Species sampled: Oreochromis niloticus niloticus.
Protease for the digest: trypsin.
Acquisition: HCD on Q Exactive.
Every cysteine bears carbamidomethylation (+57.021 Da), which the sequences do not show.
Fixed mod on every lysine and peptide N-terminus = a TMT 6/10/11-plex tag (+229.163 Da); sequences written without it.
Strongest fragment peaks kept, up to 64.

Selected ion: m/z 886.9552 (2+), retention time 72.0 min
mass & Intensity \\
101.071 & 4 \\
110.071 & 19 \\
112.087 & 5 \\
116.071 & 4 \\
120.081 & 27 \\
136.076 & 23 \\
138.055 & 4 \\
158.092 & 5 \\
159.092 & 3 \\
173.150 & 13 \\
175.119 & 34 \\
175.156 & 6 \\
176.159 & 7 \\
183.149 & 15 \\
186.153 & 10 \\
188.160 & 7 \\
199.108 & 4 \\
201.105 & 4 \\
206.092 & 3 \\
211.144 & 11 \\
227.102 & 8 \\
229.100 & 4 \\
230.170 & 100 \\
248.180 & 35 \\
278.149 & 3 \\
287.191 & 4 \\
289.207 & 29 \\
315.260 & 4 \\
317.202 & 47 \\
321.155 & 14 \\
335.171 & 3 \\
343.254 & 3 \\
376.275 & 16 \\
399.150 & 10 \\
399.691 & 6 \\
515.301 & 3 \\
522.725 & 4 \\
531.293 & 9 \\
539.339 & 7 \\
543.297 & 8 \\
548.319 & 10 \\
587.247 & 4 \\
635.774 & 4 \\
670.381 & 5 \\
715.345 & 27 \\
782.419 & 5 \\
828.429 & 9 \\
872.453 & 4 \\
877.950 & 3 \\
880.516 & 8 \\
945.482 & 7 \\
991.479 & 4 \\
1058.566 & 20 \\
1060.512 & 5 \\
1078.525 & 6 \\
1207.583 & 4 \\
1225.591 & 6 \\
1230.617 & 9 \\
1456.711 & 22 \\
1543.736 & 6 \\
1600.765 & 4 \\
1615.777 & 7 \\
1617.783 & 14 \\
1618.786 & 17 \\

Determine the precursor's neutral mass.
Multiplying (m/z − 1.00728) by 2 gives a neutral mass of 1771.896 Da.

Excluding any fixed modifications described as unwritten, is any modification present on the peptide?
No reportable modification.

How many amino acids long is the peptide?
Number of residues: 13.

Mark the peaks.
230.170 (intact tag) | 317.202 (b_1) | 175.119 (y_1) | 289.207 (a_1) | 120.081 (imm F) | 715.345 (b_5) | 136.076 (imm Y) | 1456.711 (y_12) | 1058.566 (y_8) | 183.149 (internal PI-CO) | 321.155 (y_2-NH3) | 211.144 (internal PI) | 399.150 (internal PEGD) | 548.319 (y_4) | 531.293 (y_4-NH3) | 1230.617 (y_10) | 828.429 (b_6) | 543.297 (b_3) | 227.102 (internal PE) | 945.482 (y_7) | 1225.591 (b_9) | 1078.525 (b_8) | 782.419 (y_6) | 158.092 (y_1-NH3) | 112.087 (imm R-NH3) | 1060.512 (b_8-H2O) | 199.108 (internal PE-CO) | 1207.583 (b_9-H2O) | 877.950 (p-H2O^2+) | 515.301 (a_3)

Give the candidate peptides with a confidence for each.
SPEGDIYSFPIYR [99%]